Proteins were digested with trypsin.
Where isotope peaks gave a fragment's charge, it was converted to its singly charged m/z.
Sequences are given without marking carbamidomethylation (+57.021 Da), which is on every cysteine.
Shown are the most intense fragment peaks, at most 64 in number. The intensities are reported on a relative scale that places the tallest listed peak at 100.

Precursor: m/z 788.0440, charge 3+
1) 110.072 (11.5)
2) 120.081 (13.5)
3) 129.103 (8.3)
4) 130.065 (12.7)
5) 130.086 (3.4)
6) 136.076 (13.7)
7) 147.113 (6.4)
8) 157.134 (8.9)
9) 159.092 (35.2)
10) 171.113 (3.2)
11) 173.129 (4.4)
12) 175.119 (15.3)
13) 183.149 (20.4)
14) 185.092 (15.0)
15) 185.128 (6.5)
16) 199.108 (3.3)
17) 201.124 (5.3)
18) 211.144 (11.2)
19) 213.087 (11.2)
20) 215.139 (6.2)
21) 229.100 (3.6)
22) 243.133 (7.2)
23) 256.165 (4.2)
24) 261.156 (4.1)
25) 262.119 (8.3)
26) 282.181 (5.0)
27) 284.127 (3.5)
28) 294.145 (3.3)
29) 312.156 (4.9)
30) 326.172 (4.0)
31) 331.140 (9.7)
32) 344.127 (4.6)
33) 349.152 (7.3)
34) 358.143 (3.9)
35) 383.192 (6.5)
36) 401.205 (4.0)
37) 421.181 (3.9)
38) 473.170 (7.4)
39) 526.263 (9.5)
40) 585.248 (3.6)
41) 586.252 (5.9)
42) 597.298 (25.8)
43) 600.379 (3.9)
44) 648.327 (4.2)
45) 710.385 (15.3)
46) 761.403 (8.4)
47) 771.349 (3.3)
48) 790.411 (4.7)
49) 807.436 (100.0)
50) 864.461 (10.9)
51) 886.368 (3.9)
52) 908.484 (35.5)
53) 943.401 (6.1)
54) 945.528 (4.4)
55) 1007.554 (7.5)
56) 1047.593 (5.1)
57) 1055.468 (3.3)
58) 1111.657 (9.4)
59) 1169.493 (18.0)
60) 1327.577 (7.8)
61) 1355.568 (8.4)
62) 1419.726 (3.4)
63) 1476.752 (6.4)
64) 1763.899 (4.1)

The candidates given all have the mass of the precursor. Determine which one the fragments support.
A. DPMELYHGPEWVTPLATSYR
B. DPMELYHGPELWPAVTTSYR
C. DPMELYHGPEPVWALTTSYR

Answer: A
Number of matched b and y ions: 18 for A, 12 for B and 12 for C.

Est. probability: 99%
Ions assigned:
807.436  y7
908.484  y8
159.092  imm(W)
597.298  y5
183.149  internal PL-28
1169.493  b10
710.385  y6
175.119  y1
185.092  a2
136.076  imm(Y)
110.072  imm(H)
211.144  internal PL
213.087  b2
526.263  y4
157.134  internal LA-28
1355.568  b11
1327.577  a11
1007.554  y9
473.170  b4
243.133  internal EL
185.128  internal LA
1476.752  y13
215.139  internal EL-28
943.401  b8
586.252  b5
201.124  internal VT
282.181  internal PLA
790.411  y7-17
344.127  b3
173.129  internal VT-28
886.368  b7
421.181  internal HGPE
358.143  internal PME
585.248  b10^2
229.100  internal PM
284.127  internal GPE
1419.726  y12
771.349  internal PMELYH
199.108  internal TP
171.113  internal TP-28